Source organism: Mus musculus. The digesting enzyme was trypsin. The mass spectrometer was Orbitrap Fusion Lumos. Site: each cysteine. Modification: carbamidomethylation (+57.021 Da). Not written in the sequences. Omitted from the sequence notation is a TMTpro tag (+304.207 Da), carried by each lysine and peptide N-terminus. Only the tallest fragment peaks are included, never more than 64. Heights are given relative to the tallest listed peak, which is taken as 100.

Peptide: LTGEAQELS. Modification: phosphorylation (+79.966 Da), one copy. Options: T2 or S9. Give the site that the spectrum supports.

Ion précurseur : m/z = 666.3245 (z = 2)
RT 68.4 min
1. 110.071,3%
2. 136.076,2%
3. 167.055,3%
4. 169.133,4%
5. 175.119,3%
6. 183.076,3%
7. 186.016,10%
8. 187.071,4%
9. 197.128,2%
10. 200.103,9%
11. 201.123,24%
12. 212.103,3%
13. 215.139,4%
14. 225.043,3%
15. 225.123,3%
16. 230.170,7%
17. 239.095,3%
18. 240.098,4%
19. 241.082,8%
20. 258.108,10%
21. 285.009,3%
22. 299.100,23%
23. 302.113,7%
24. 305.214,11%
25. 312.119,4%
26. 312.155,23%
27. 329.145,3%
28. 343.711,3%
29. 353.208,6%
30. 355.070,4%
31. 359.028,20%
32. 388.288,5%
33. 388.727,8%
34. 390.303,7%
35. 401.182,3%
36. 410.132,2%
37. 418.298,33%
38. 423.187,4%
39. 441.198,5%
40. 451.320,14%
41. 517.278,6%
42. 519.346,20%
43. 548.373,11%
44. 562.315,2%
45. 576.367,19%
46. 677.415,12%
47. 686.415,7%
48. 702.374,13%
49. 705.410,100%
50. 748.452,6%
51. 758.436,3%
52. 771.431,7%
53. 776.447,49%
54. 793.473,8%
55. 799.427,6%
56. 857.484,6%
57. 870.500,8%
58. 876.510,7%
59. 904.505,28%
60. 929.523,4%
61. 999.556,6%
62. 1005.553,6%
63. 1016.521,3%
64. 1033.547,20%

The signal assigned to b4 at 705.410, b5 at 776.447 and b6 at 904.505 is compatible with S9 and not with T2. The answer is S9, corresponding to LTGEAQELS[Phospho].

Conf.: 99%
Explained peaks: 705.410: b4, 776.447: b5, 418.298: b1, 904.505: b6, 201.123: y2-H3PO4, 299.100: y2, 1033.547: b7, 519.346: b2, 576.367: b3, 677.415: a4, 305.214: tag ion, 548.373: a3, 186.016: y1, 258.108: QE internal, 200.103: AQ internal, 390.303: a1, 876.510: a6, 1005.553: a7, 748.452: a5, 187.071: GE internal, 240.098: QE-H2O internal, 758.436: b5-H2O, 329.145: EAQ internal, 1016.521: b7-NH3, 410.132: y3-H2O